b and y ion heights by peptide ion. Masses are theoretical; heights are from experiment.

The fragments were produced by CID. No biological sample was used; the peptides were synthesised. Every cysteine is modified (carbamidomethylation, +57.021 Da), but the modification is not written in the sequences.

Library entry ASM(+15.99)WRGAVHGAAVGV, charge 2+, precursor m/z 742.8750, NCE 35
473.272	20	y6
492.191	30	b4
506.743	50	b9²⁺
535.253	90	b10²⁺
570.772	340	b11²⁺
606.291	999	b12²⁺
610.331	130	y7
648.292	20	b5
655.825	709	b13²⁺
663.840	20	y13²⁺
684.336	220	b14²⁺
707.356	10	y14²⁺
709.399	30	y8
776.351	30	b7
837.458	20	y10
875.419	150	b8
1012.478	160	b9
1069.500	20	b10
1140.537	30	b11

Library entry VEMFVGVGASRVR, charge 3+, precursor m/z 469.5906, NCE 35
229.118	100	b2
360.159	10	b3
401.238	60	y8²⁺
450.772	30	y9²⁺
524.307	100	y10²⁺
589.827	999	y11²⁺
645.379	30	y6
654.348	70	y12²⁺

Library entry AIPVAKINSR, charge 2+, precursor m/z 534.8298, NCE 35
442.769	999	y8²⁺
452.287	10	b5
489.278	30	y4
499.311	10	y9²⁺
617.373	20	y5
688.410	30	y6
884.531	60	y8

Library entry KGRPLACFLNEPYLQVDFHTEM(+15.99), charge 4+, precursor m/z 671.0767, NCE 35
396.144	10	y3
398.153	20	y6²⁺
429.561	10	b11³⁺
447.687	80	y7²⁺
461.912	70	b12³⁺
511.716	70	y8²⁺
516.266	100	b13³⁺
522.295	20	b9²⁺
533.202	40	y4
553.961	370	b14³⁺
568.258	110	y9²⁺
579.316	40	b10²⁺
596.647	290	b15³⁺
629.670	110	b16³⁺
643.837	340	b11²⁺
649.790	20	y10²⁺
680.271	70	y5
692.364	90	b12²⁺
698.316	40	y11²⁺
762.837	100	y12²⁺
773.895	999	b13²⁺
795.298	370	y6
796.404	250	b20³⁺
830.437	350	b14²⁺
832.728	20	y20³⁺
839.418	619	b21³⁺
851.735	20	y21³⁺
876.401	40	y14²⁺
894.366	859	y7
944.001	20	b16²⁺
1001.514	50	b17²⁺
1022.425	150	y8
1135.509	20	y9

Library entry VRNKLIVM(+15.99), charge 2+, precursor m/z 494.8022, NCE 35
166.053	558	y1
256.177	59	b2
265.122	588	y2
362.745	206	b6²⁺
370.220	59	b3
378.206	88	y3
412.279	881	b7²⁺
445.268	59	y7²⁺
498.315	88	b4
611.399	353	b5
724.483	999	b6
733.428	59	y6
823.551	793	b7

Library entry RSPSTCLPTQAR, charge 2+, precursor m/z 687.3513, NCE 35
244.140	140	b2
246.156	30	y2
341.193	20	b3
345.155	10	b6²⁺
374.215	50	y3
401.697	20	b7²⁺
428.225	70	b4
450.224	40	b8²⁺
475.262	40	y4
500.748	30	b9²⁺
517.258	20	y9²⁺
529.273	80	b5
564.777	40	b10²⁺
565.785	110	y10²⁺
572.315	450	y5
600.296	160	b11²⁺
609.301	60	y11²⁺
689.304	40	b6
802.388	979	b7
845.430	150	y7
899.440	40	b8
946.477	130	y8
1000.488	180	b9
1033.510	60	y9
1128.547	160	b10
1130.562	999	y10
1199.584	509	b11
1217.594	679	y11